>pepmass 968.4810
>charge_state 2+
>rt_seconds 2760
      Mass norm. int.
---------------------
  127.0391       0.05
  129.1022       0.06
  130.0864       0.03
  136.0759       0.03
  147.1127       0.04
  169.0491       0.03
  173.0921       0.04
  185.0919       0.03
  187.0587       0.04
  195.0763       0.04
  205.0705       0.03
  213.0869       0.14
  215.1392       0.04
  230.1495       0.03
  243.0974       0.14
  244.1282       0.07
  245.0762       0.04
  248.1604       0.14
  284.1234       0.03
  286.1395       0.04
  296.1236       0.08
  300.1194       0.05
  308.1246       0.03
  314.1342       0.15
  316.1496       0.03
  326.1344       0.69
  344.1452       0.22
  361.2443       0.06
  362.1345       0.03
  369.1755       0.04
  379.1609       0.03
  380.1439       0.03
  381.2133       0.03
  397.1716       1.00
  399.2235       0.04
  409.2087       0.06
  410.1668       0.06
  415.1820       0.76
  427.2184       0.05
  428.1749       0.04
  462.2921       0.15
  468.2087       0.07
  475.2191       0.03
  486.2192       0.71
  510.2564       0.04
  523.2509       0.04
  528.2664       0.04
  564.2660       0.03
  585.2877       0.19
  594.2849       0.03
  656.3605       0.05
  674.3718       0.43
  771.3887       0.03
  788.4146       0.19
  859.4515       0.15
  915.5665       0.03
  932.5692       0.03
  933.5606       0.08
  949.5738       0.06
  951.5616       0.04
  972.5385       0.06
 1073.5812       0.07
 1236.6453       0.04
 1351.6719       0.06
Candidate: (+42.01)-AETAAVDYTLANPDTITK
P(correct): 0.99
Chemical formula: C84H134N20O32 | Calculated monoisotopic mass: 1934.9473 Da | Precursor mass error: +0.1 ppm | Share of listed intensity explained: 86% | Bond coverage: 15 of 17 | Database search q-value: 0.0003 | Protein match: Peptidase M24 domain-containing protein (AA0117_g8361, A0A4Q4NA87) | Observed mass: 1934.947 Da
Peak identities:
| m/z | ion |
|---|---|
| 147.1127 | y1 |
| 248.1604 | y2 |
| 361.2443 | y3 |
| 462.2921 | y4 |
| 674.3718 | y6 |
| 788.4146 | y7 |
| 859.4515 | y8 |
| 972.5385 | y9 |
| 1073.5812 | y10 |
| 1236.6453 | y11 |
| 1351.6719 | y12 |
| 243.0974 | b2 |
| 344.1452 | b3 |
| 415.1820 | b4 |
| 486.2192 | b5 |
| 585.2877 | b6 |
| 129.1022 | y1-18 |
| 130.0864 | y1-17 |
| 230.1495 | y2-18 |
| 656.3605 | y6-18 |
| 771.3887 | y7-17 |
| 326.1344 | b3-18 |
| 397.1716 | b4-18 |
| 468.2087 | b5-18 |
| 316.1496 | a3 |
| 173.0921 | internal TA |
| 185.0919 | internal PD-28 |
| 213.0869 | internal PD |
| 215.1392 | internal TL |
| 244.1282 | internal TAA |
| 286.1395 | internal AVD |
| 296.1236 | internal PDT-18 |
| 314.1342 | internal PDT |
| 362.1345 | internal DYT-18 |
| 380.1439 | internal DYT |
| 427.2184 | internal PDTI |
| 428.1749 | internal NPDT |
| 528.2664 | internal PDTIT |
| 136.0759 | Y immonium |

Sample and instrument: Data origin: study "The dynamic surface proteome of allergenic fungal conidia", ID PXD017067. Live conidia washed in ammonium bicarbonate, shaved with trypsin for 5 min, filtered and dried; secreted proteins purified by C4 SPE and digested. Nano-RSLC C18 reversed-phase, Q Exactive Plus/HF, positive mode, Top10 DDA with HCD. Conditions of this sample: organism: Alternaria alternata; material: resting conidia. Protein cleavage by trypsin.